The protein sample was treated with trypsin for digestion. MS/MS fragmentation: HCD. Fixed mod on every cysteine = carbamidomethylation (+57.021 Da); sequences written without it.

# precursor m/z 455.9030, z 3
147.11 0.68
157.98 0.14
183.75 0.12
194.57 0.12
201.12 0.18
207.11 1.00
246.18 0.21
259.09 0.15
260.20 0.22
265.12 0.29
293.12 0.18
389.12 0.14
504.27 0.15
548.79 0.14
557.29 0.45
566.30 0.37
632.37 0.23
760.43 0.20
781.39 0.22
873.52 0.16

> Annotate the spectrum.
147.11 y1
207.11 a2
260.20 y2
265.12 internal YE-CO
293.12 internal YE
504.27 y4
557.29 y9-H2O^2
566.30 y9^2
632.37 y5
760.43 y6
873.52 y7

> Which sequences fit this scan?
AYEELQKDEIK, probability 99%